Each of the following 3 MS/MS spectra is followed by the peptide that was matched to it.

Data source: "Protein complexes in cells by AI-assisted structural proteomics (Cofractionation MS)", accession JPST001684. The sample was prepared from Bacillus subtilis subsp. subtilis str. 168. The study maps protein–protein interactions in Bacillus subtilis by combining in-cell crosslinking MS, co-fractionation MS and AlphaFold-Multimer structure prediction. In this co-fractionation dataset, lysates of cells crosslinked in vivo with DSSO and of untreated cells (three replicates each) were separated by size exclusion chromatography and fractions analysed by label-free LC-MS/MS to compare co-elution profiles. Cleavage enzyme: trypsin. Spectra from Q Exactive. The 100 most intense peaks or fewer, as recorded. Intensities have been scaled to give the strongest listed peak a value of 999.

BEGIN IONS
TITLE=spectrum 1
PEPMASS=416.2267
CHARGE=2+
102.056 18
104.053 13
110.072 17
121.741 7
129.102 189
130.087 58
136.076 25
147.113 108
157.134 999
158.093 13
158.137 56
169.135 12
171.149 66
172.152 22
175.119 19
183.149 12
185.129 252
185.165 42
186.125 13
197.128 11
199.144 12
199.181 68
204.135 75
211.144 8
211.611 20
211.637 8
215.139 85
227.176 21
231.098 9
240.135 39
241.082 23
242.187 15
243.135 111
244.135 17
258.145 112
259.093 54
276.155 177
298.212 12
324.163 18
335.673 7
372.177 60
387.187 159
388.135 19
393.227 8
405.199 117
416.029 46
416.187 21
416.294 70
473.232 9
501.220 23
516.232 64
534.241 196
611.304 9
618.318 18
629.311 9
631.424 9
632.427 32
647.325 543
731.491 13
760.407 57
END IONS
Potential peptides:
* ALLEEEK: near certain
Fragment assignments: [(102.056, "immonium E"), (129.102, "y1-H2O+"), (130.087, "y1-NH3+"), (147.113, "y1+"), (157.134, "a2+"), (158.137, "a2+ iso1"), (185.129, "b2+"), (199.181, "int LL-CO"), (215.139, "int LE-CO"), (227.176, "int LL"), (231.098, "int EE-CO"), (241.082, "int EE-H2O"), (243.135, "int LE"), (244.135, "int LE iso1"), (258.145, "y2-H2O+"), (259.093, "int EE"), (276.155, "y2+"), (298.212, "b3+"), (324.163, "y5++"), (372.177, "int LEE"), (387.187, "y3-H2O+"), (388.135, "int EEE"), (405.199, "y3+"), (501.220, "int LEEE"), (516.232, "y4-H2O+"), (534.241, "y4+"), (629.311, "y5-H2O+"), (647.325, "y5+"), (760.407, "y6+")]

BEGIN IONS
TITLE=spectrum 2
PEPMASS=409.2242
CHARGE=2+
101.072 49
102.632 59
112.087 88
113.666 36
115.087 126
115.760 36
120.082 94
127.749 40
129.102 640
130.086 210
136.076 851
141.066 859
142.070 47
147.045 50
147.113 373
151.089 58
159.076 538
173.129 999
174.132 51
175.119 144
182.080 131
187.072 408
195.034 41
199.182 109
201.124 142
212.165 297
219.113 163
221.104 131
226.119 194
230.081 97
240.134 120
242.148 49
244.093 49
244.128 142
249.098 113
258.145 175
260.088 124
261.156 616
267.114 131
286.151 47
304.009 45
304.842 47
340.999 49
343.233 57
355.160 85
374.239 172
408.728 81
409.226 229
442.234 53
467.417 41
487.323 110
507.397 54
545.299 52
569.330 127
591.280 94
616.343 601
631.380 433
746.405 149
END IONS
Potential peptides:
* ADGSLINK: near certain
Fragment assignments: [(129.102, "y1-H2O+"), (130.086, "y1-NH3+"), (147.113, "y1+"), (159.076, "a2+"), (187.072, "b2+"), (240.134, "int GSL-H2O"), (244.093, "b3+"), (244.128, "y2-NH3+"), (258.145, "int GSL"), (260.088, "int DGS"), (261.156, "y2+"), (374.239, "y3+"), (409.226, "parent++"), (487.323, "y4+"), (631.380, "y6+"), (746.405, "y7+")]

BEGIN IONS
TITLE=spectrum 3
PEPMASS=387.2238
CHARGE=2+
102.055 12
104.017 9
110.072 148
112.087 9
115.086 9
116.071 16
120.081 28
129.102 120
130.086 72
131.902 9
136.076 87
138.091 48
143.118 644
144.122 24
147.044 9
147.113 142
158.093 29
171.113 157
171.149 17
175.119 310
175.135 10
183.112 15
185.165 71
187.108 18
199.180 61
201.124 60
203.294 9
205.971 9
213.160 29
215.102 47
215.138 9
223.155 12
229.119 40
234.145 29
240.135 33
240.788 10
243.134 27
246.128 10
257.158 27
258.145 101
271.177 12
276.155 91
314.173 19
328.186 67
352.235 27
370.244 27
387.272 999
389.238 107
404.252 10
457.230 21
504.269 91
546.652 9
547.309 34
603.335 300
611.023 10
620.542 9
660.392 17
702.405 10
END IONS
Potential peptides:
* AVVDLEK: very likely
Fragment assignments: [(102.055, "immonium E"), (129.102, "y1-H2O+"), (130.086, "y1-NH3+"), (143.118, "a2+"), (144.122, "a2+ iso1"), (147.113, "y1+"), (171.113, "b2+"), (187.108, "int VD-CO"), (201.124, "int DL-CO"), (215.102, "int VD"), (215.138, "int LE-CO"), (229.119, "int DL"), (243.134, "int LE"), (258.145, "y2-H2O+"), (276.155, "y2+"), (314.173, "int VVD"), (328.186, "int VDL"), (389.238, "y3+"), (457.230, "int VDLE"), (504.269, "y4+"), (603.335, "y5+"), (702.405, "y6+")]